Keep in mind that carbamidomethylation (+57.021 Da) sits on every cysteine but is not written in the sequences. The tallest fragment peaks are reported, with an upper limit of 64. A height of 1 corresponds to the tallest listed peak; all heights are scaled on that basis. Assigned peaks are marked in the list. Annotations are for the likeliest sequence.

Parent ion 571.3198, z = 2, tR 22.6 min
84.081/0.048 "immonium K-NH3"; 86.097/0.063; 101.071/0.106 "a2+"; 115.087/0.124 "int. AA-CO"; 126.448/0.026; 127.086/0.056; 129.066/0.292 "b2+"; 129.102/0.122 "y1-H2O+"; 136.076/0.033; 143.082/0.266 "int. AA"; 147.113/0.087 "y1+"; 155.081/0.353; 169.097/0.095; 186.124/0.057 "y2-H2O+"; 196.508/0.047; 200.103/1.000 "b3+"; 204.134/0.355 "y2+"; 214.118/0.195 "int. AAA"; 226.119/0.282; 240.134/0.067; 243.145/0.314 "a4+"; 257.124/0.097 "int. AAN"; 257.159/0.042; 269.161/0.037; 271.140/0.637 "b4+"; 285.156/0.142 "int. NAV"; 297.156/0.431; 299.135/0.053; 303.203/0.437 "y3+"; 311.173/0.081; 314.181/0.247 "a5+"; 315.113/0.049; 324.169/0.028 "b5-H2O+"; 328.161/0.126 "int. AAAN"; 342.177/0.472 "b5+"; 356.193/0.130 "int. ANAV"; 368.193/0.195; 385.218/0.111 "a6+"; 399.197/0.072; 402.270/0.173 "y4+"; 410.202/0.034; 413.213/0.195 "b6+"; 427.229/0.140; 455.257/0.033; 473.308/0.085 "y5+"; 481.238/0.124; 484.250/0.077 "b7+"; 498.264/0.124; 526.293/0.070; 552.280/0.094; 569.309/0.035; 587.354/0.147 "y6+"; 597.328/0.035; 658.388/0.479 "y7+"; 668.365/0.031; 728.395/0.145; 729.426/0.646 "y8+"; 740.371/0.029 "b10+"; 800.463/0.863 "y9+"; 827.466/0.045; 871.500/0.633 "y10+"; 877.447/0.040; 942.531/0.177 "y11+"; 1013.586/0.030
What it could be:
* GAAAAAAANAVVGK, 0.99
Mods: none
Precursor mass error: -0.1 ppm
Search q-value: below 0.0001
Measured neutral mass: 1140.625 Da
Order not fixed by the main ion series: G1-A2

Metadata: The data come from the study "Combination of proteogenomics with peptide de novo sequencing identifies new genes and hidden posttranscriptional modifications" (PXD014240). Source organism: Sordaria macrospora. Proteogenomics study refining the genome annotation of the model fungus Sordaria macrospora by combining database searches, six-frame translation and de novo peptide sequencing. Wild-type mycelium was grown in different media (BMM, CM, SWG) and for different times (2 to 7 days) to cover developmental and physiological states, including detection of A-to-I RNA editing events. Peptides were produced with trypsin as the protease.